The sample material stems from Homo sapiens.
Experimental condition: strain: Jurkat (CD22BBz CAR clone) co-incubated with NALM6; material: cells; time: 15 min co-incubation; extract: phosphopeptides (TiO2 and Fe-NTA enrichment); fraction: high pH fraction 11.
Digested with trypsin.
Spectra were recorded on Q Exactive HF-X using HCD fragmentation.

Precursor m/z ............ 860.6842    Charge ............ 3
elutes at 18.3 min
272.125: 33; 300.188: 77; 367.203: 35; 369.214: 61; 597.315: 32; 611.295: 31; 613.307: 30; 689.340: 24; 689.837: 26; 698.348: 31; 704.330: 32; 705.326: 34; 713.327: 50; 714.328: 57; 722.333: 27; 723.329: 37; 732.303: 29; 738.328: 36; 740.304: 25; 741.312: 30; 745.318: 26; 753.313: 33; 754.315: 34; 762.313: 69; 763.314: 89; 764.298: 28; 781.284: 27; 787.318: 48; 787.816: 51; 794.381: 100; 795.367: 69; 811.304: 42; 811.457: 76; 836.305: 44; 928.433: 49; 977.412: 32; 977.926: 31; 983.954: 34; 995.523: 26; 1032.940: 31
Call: AAEEQGDDQDS[Phospho]EK[Label:2H(4)]S[Phospho]K[Label:2H(4)]PAGSDGER[Label:13C(6)] - 80% / other - 20%
Peak identities:
272.125: 33 <b3+>; 300.188: 77 <?>; 367.203: 35 <y3+>; 369.214: 61 <?>; 597.315: 32 <?>; 611.295: 31 <?>; 613.307: 30 <y11++>; 689.340: 24 <?>; 689.837: 26 <?>; 698.348: 31 <?>; 704.330: 32 <?>; 705.326: 34 <?>; 713.327: 50 <?>; 714.328: 57 <?>; 722.333: 27 <?>; 723.329: 37 <?>; 732.303: 29 <?>; 738.328: 36 <?>; 740.304: 25 <?>; 741.312: 30 <?>; 745.318: 26 <?>; 753.313: 33 <?>; 754.315: 34 <?>; 762.313: 69 <?>; 763.314: 89 <?>; 764.298: 28 <?>; 781.284: 27 <?>; 787.318: 48 <?>; 787.816: 51 <?>; 794.381: 100 <y8+>; 795.367: 69 <?>; 811.304: 42 <?>; 811.457: 76 <?>; 836.305: 44 <?>; 928.433: 49 <?>; 977.412: 32 <y18-H3PO4++>; 977.926: 31 <?>; 983.954: 34 <?>; 995.523: 26 <y10-H3PO4+>; 1032.940: 31 <?>